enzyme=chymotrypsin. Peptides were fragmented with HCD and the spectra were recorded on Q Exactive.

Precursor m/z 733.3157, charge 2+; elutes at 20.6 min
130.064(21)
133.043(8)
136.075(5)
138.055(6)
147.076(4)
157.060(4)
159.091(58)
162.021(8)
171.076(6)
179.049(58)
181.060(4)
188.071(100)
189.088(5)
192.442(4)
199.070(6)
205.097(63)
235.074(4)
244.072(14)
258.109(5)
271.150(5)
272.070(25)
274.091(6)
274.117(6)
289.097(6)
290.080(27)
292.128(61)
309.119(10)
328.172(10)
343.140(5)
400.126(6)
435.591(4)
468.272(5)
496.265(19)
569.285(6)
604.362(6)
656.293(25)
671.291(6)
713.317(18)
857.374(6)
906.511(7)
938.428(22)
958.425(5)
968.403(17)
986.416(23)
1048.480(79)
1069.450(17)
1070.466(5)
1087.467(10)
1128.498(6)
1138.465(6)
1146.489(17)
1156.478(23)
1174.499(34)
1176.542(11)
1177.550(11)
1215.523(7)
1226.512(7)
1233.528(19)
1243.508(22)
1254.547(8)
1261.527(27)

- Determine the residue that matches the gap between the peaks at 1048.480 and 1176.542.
  The step is 128.062; glutamine (Q) has residue mass 128.059 and matches it.

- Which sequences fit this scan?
  EC[Carbamidomethyl]QPRWETSSW [90%]

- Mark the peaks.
  133.043	immonium C(cam)
159.091	immonium W
171.076	internal TS-H2O
189.088	internal TS
205.097	y1
272.070	b2-H2O
274.117	y2-H2O
289.097	internal C[Carbamidomethyl]Q
290.080	b2
292.128	y2
400.126	b3-H2O
569.285	internal PRWE
671.291	b5
857.374	b6
958.425	a7
968.403	b7-H2O
986.416	b7
1048.480	y8
1069.450	b8-H2O
1087.467	b8
1156.478	b9-H2O
1174.499	b9
1176.542	y9
1177.550	y9 isotope
1233.528	a10
1243.508	b10-H2O
1261.527	b10

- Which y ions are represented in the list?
  y1, y2, y8 and y9.